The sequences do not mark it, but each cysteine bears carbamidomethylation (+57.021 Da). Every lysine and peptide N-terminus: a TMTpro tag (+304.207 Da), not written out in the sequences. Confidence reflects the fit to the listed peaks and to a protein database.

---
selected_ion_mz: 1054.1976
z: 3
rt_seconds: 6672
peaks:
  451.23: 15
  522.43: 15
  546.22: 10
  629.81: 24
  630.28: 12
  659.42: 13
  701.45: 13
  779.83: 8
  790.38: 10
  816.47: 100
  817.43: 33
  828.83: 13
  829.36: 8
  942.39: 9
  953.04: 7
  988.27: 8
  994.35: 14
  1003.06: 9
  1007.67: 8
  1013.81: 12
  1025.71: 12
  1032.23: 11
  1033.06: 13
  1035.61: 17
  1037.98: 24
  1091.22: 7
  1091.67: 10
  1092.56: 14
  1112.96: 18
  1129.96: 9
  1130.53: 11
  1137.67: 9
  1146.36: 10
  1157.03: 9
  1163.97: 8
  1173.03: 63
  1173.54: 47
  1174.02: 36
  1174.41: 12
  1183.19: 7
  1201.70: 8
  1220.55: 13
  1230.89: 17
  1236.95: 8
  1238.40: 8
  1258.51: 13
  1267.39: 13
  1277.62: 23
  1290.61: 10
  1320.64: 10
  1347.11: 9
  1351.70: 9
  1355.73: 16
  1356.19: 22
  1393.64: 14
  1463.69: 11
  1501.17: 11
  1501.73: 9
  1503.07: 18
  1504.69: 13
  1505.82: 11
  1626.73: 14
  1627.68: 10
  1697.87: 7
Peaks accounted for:
816.47: b5
1173.03: y16^2+
817.43: b5 13C
1277.62: y8
1230.89: y17^2+
1035.61: b15^2+ or y14-H2O^2+
1355.73: b20^2+
451.23: y1
522.43: y2
1393.64: y20^2+
1626.73: y10
701.45: b4
659.42: y3
1258.51: b9
1463.69: y9
546.22: y6^2+
1627.68: y10 13C
790.38: y4
1091.67: y6
942.39: b13^2+
1347.11: b20-NH3^2+ or b20-H2O^2+
1201.70: b8
1163.97: y16-H2O^2+
1697.87: b12
Candidates:
1. AIVLDPCQGYLYWADWDMHAK (prob. 99%)
PTMs: only the fixed ones | Theoretical neutral mass: 3159.5807 Da | Share of listed intensity explained: 46% | Bonds covered: 13 of 20 | Precursor neutral mass: 3159.571 Da

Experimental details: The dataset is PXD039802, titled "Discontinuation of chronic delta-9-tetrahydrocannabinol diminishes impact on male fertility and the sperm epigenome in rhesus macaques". The sample derives from Macaca mulatta. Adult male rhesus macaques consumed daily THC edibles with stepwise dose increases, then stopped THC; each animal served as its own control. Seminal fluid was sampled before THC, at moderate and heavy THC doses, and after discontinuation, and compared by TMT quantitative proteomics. Sample conditions: run type: fraction series; material: seminal fluid; mixed conditions: pre-THC, moderate THC, heavy THC and post-discontinuation samples plus pooled reference. Enzyme used for proteolysis: trypsin. Data were collected on Orbitrap Fusion. MS2 resolution: low (0.5 m/z tolerance).